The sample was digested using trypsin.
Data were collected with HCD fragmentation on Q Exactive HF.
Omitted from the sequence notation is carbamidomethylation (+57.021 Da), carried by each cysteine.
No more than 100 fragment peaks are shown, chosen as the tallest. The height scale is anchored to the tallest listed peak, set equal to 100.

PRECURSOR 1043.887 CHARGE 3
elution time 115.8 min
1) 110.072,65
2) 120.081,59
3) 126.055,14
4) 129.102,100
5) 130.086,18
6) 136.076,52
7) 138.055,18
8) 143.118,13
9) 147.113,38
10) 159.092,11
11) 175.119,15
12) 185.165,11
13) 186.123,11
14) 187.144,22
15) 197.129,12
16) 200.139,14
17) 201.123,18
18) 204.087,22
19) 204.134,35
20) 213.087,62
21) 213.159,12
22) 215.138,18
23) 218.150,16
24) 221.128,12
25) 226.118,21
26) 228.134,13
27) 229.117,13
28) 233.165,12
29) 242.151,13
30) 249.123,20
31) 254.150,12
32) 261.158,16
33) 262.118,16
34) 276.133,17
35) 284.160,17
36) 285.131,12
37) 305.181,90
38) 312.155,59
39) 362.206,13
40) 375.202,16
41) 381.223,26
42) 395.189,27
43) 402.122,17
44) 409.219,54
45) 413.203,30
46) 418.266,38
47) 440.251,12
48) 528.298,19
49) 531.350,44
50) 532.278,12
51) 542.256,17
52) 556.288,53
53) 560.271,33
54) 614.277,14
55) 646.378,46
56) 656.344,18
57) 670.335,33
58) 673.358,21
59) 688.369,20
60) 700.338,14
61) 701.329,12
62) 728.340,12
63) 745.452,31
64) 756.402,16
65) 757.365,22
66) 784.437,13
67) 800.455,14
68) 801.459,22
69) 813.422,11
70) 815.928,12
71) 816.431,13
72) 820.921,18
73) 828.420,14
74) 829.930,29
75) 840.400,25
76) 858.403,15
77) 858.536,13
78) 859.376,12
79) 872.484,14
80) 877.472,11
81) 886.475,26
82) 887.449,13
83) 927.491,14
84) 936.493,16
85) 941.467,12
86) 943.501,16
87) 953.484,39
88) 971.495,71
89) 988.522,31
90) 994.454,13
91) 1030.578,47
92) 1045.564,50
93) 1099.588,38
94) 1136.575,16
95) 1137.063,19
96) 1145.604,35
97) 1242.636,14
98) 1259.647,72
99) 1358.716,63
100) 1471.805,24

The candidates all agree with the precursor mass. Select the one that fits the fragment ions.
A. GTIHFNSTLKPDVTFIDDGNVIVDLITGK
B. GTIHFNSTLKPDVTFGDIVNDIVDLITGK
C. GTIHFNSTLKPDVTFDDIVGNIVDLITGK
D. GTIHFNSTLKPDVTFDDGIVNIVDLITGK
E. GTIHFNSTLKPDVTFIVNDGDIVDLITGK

The answer is E.

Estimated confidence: firm, 99%
Interpreted peaks: 147.113 [y1]; 204.134 [y2]; 305.181 [y3]; 418.266 [y4]; 531.350 [y5]; 646.378 [y6]; 745.452 [y7]; 858.536 [y8]; 1030.578 [y10]; 1145.604 [y11]; 1259.647 [y12]; 1358.716 [y13]; 1471.805 [y14]; 409.219 [b4]; 556.288 [b5]; 670.335 [b6]; 757.365 [b7]; 858.403 [b8]; 971.495 [b9]; 1099.588 [b10]; 656.344 [b12++]; 756.402 [b14++]; 829.930 [b15++]; 886.475 [b16++]; 1136.575 [b21++]; 1242.636 [b23++]; 129.102 [y1-H2O]; 130.086 [y1-NH3]; 186.123 [y2-H2O]; 201.123 [y4-NH3++]; 254.150 [b3-H2O]; 840.400 [b8-H2O]; 953.484 [b9-H2O]; 820.921 [b15-H2O++]; 877.472 [b16-H2O++]; 927.491 [b17-NH3++]; 381.223 [a4]; 943.501 [a9]; 185.165 [IV-CO internal]; 187.144 [TI-CO internal]; 197.129 [TI-H2O internal]; 213.087 [PD internal]; 213.159 [IV internal]; 215.138 [TI internal]; 221.128 [TF-CO internal]; 229.117 [DI internal]; 233.165 [FI-CO internal]; 249.123 [TF internal]; 261.158 [FI internal]; 262.118 [FN internal]; 312.155 [PDV internal]; 362.206 [TFI internal]; 402.122 [NDGD internal]; 413.203 [PDVT internal]; 440.251 [KPDV internal]; 560.271 [PDVTF internal]; 673.358 [PDVTFI internal]; 110.072 [immonium H]; 120.081 [immonium F]